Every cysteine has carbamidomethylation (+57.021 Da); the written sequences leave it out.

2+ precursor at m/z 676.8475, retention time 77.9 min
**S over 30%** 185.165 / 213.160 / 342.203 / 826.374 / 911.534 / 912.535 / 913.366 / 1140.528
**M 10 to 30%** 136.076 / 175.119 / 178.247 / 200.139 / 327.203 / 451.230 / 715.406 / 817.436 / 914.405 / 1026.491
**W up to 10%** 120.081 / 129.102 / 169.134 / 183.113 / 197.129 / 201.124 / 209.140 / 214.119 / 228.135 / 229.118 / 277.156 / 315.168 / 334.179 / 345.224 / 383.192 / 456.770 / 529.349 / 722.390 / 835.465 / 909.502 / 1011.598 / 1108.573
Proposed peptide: LVNLSPYDFER (99%)
Modified residues: none; Calculated monoisotopic mass: 1351.6772 Da; Backbone bonds with an ion: 5 of 10; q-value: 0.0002; Precursor neutral mass: 1351.680 Da
Ion assignments:
175.119	y1
451.230	y3
826.374	y6
1026.491	y8
1140.528	y9
213.160	b2
327.203	b3
185.165	a2
183.113	internal LS-18
200.139	internal NL-28
201.124	internal LS
214.119	internal VN
228.135	internal NL
315.168	internal NLS
120.081	immonium F
136.076	immonium Y

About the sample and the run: Material from Moorella thermoacetica ATCC 39073 was analysed. Sample details: strain: ATCC 39073. Protein digestion was performed with trypsin. The instrument in this experiment was Orbitrap Fusion Lumos; ions were fragmented by HCD.